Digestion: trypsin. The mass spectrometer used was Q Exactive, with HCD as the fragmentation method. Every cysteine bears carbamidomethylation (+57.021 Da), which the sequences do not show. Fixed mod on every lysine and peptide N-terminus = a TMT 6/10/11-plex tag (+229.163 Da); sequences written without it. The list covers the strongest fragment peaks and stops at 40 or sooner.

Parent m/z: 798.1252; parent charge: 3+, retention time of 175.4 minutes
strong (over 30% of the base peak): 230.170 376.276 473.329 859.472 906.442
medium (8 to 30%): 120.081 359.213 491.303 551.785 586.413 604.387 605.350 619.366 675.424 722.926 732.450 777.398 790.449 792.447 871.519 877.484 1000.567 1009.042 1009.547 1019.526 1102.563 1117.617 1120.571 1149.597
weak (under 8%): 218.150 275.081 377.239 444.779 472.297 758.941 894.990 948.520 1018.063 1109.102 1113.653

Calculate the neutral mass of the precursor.
2391.354 Da, the result of (m/z minus 1.00728) times 3.

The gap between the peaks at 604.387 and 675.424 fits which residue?
The interval measures 71.037 and matches alanine (A), residue mass 71.037.

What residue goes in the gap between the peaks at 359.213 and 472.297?
Between the peaks lies a gap of 113.084, matching leucine or isoleucine (L/I), for which the residue mass is 113.084.

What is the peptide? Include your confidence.
EIFLRELISNASDALDK (confidence 90%)

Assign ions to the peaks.
120.08,imm(F)
230.17,tag ion
359.21,b1
376.28,y1
444.78,b5^2
472.30,b2
491.30,y2
604.39,y3
619.37,b3
675.42,y4
722.93,b10^2
732.45,b4
790.45,y5
792.45,prec-NH3^3
859.47,b13^2
871.52,b5-NH3
877.48,y6
894.99,b14^2
948.52,y7
1000.57,b6-NH3
1009.04,b16^2
1009.55,b16^2 isotope
1113.65,b7-NH3
1149.60,y9

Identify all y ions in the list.
y1, y2, y3, y4, y5, y6, y7 and y9.

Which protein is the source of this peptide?
Endoplasmin (HSP90B1, P14625), residues 98 to 114; number of other genes with the same peptide: 1.